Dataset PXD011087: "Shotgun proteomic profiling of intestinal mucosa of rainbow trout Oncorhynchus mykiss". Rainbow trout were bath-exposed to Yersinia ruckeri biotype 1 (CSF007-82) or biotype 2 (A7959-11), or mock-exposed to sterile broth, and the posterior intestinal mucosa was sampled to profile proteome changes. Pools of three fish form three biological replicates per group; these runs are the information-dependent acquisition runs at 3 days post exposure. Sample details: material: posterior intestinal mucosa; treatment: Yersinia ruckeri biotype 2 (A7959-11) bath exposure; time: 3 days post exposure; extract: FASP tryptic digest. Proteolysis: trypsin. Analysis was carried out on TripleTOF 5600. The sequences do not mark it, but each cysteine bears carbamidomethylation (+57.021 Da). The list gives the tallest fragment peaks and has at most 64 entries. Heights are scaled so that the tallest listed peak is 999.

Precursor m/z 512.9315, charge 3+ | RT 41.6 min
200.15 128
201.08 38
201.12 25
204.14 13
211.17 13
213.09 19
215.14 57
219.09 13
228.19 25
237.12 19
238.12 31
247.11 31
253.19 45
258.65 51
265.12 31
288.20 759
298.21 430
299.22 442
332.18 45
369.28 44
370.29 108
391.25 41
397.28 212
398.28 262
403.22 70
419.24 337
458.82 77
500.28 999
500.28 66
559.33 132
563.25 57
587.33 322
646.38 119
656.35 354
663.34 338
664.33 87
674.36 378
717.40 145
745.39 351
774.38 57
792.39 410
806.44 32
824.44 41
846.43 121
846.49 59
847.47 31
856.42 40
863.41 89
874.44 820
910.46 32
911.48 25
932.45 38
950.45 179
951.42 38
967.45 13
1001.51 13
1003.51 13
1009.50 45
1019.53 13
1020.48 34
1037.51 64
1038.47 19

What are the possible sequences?
RVYPASAEYPDLR
Estimated probability: 99%

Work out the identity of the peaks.
b8 (874.44) | y2 (288.20) | y6 (792.39) | b6 (674.36) | b6-H2O (656.35) | b7 (745.39) | y5 (663.34) | b3 (419.24) | b5 (587.33) | y8 (950.45) | a7 (717.40) | a5 (559.33) | y7 (863.41) | y3 (403.22) | y4 (500.28) | b9 (1037.51) | y6-H2O (774.38) | b4^2+ (258.65) | y5^2+ (332.18) | a9 (1009.50) | a3 (391.25) | b8-H2O (856.42) | int(AE) (201.08) | y8-H2O (932.45) | b9-NH3 (1020.48)

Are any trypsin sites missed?
The chain stayed uncut after R1, which makes 1.

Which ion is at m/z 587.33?
The signal at m/z 587.33 corresponds to b5, namely the first 5 residues (RVYPA), charge 1+.

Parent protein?
Creatine kinase U-type, mitochondrial (GSONMT00081662001, A0A060W008), residues 45 to 57 (not unique: other genes encoding it, 1).

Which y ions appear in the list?
y2, y3, y4, y5, y6, y7 and y8.